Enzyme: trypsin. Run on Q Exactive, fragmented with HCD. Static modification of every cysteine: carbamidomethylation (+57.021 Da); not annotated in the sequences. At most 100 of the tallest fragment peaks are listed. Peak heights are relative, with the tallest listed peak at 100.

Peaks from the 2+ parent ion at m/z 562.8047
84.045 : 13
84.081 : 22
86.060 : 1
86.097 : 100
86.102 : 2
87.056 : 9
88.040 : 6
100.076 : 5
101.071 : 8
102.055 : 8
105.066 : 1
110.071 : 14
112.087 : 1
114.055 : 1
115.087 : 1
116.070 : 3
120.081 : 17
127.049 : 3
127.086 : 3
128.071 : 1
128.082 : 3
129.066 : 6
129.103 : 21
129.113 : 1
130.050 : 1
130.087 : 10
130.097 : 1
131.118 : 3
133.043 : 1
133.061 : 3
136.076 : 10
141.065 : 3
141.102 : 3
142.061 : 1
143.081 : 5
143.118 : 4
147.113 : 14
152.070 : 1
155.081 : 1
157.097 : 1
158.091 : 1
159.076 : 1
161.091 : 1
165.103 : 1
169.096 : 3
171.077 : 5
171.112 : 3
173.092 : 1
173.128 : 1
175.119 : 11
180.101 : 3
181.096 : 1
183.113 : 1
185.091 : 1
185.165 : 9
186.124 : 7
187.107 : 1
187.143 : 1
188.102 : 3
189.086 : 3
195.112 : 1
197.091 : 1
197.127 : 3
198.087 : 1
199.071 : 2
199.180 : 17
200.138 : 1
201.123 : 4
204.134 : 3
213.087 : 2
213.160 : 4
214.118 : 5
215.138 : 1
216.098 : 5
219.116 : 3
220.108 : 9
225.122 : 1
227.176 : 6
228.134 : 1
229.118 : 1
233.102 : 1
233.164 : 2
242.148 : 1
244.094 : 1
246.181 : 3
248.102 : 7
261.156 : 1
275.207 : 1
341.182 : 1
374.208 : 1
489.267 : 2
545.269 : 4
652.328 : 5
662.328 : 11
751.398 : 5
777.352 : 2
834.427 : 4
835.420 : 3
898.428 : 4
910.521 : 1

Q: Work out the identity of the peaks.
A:
m/z 84.045: immonium E-H2O
m/z 84.081: immonium K-NH3
m/z 86.097: immonium L/I
m/z 87.056: immonium N
m/z 102.055: immonium E
m/z 129.103: y1-H2O
m/z 130.087: y1-NH3
m/z 136.076: immonium Y
m/z 147.113: y1
m/z 199.180: a2
m/z 227.176: b2
m/z 246.181: y2
m/z 374.208: b3
m/z 489.267: y4
m/z 652.328: y5
m/z 751.398: y6
m/z 898.428: y7

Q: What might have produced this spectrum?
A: LLM(+15.99)VYNEVK (0.99)